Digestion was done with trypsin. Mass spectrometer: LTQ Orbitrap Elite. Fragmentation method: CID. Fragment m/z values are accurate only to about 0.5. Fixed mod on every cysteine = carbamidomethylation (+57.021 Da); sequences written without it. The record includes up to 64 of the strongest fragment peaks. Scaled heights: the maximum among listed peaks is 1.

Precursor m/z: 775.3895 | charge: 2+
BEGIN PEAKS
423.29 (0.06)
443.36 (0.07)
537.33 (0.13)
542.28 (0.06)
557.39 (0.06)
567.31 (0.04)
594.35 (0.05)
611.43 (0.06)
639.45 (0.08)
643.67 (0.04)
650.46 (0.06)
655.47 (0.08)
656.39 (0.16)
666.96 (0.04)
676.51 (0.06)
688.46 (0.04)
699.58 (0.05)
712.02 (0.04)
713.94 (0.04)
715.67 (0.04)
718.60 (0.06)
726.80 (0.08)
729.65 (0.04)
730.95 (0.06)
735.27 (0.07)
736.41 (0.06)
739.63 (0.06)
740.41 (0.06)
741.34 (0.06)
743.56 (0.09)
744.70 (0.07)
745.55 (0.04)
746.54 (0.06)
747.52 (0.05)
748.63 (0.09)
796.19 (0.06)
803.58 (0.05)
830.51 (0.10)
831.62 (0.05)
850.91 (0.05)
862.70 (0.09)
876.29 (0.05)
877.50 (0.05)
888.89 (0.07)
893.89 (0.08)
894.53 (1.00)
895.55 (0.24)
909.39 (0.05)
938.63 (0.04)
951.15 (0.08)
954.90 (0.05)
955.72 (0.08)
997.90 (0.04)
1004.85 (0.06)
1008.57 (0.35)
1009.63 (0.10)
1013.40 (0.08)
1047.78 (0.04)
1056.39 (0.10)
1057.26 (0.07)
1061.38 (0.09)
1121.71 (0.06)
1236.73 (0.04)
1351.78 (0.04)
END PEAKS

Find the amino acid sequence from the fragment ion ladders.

With m/z 775.3895 and charge 2+, the precursor has a neutral mass of 1548.764 Da.

Beginning at water plus a proton (19.018), read the y ions from the C-terminus:
y(n) 423.29: +404.27 = a stretch of undetermined residues
y(n) 537.33: +114.04 = N
y(n) 650.46: +113.13 = L/I
y(n) 894.53: +244.07 = tentatively D + E, or F + P, or L/I + M, or M(+15.99) + P, order unknown
y(n) 1008.57: +114.04 = N
y(n) 1121.71: +113.14 = L/I
y(n) 1236.73: +115.02 = D
y(n) 1351.78: +115.05 = D
Beyond the last y ion, up to the whole peptide (MH+): 197.99 = tentatively P + T, or V + V, order unknown

b-ion ladder, read starting at the N-terminus, from a single proton (1.007):
b(n) 542.28: +541.27 = a stretch of undetermined residues
b(n) 656.39: +114.11 = N

Sequence with mass gaps: (197.99 Da)DDLN(244.07 Da)LN(404.27 Da). I and L are not distinguished.

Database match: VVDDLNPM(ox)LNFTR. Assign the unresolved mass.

Gap 197.99 -> VV (198.137)
Gap 244.07 -> PM(ox) (244.088)
Gap 404.27 -> FTR (404.217)
The peptide's calculated mass is 1548.761 Da.

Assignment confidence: confident, 99%
Explained peaks: y3 at 423.29; y4 at 537.33; b5 at 542.28; b6-NH3 at 639.45; y5 at 650.46; b6 at 656.39; y7 at 894.53; y7 M+1 at 895.55; y8 at 1008.57; y8 M+1 at 1009.63; y9 at 1121.71; y10 at 1236.73; y11 at 1351.78